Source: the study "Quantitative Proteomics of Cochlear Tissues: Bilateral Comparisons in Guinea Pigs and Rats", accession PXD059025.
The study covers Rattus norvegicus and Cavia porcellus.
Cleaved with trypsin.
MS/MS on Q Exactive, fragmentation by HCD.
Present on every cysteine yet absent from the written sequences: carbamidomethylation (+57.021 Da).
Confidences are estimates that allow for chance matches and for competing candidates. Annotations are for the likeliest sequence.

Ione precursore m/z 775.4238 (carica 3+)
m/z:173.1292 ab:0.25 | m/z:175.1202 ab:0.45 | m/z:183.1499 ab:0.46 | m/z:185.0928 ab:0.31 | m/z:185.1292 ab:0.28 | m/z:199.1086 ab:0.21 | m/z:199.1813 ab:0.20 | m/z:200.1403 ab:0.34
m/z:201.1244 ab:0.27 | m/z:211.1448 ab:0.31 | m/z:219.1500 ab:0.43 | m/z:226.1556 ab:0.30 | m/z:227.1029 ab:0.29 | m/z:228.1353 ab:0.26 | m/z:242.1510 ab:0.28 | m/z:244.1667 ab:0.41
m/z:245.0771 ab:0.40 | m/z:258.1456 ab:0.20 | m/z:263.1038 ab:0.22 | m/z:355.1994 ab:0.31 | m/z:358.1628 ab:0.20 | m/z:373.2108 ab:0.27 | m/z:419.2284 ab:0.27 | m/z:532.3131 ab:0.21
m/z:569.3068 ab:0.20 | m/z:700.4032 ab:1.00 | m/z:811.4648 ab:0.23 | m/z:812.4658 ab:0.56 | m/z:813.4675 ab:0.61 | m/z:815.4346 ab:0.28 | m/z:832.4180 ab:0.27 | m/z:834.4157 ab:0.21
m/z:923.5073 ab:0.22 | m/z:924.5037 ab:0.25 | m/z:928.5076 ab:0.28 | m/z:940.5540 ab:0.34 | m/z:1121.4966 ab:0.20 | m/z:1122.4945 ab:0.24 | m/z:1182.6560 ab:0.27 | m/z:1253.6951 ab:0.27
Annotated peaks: y7 (700.40), a2 (200.14), y8 (815.43), int. LAG (242.15), y9 (928.51), y4 (419.23), b2 (228.14), y5 (532.31), y2-NH3 (258.15), b11-H2O++ (569.31)
ID: NLKDDLAGTNLQLIDPALGSQK, fairly high
Modified residues: none; Chemical formula: C100H170N28O35; Precursor error: +4.8 ppm; Matched intensity: 26%; Backbone bonds with an ion: 6 of 21; Protein: Solute carrier family 3 member 2 (SLC3A2, H0VN31); Residues: 191-212; Protein's organism: Cavia porcellus; Order not shown by the fragments: N1-L2, K3-L13, P16-A17, G19-K22